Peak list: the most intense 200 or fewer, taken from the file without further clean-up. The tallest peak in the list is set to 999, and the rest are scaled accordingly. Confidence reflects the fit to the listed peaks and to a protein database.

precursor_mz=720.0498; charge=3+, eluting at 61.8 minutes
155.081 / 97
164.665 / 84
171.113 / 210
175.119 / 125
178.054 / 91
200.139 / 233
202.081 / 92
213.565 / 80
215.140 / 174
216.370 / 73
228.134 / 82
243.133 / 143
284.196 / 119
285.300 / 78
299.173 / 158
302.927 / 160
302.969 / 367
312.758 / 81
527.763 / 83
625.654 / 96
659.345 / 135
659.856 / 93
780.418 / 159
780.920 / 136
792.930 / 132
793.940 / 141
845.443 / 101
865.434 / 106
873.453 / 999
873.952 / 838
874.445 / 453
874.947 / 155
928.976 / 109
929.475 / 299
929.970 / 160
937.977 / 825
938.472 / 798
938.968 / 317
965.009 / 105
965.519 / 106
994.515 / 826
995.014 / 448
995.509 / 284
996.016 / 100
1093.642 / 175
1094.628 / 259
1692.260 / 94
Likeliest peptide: GILEGELEGIRGAGTWKSER
Confidence in the match: good, 90%
Molecular formula: C93H152N28O31
Calculated monoisotopic mass: 2157.1178 Da
Mass error: +4.5 ppm
Share of listed intensity explained: 61%
Cleavages seen: 5 of 19
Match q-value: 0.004
Protein match: 2-amino-3-ketobutyrate coenzyme A ligase, mitochondrial (GCAT, O75600)
Protein's organism: Homo sapiens
Residues the ladder does not order: G1-I2, G5-E6, L7-E19
Ion assignments:
* 175.119 = y1 +R
* 780.418 = y14 2+
* 873.453 = y16 2+ +GE
* 937.977 = y17 2+ +E
* 625.654 = y17 3+
* 994.515 = y18 2+ +L
* 171.113 = b2 +GI
* 284.196 = b3 +L
* 928.976 = y17-H2O 2+
* 215.140 = internal LE-CO
* 243.133 = internal LE
* 780.920 = y14 2+ M+1
* 873.952 = y16 2+ M+1
* 938.472 = y17 2+ M+1
* 938.968 = y17 2+ M+2
* 995.014 = y18 2+ M+1
* 995.509 = y18 2+ M+2
* 996.016 = y18 2+ M+3

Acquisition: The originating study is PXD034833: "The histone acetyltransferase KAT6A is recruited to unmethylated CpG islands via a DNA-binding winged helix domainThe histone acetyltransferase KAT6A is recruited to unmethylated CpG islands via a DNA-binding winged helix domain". Source species: Homo sapiens. Experimental condition: strain: HEK293; material: cells; extract: FLAG immunoprecipitation. The digestion used trypsin. These are HCD spectra acquired on Q Exactive HF.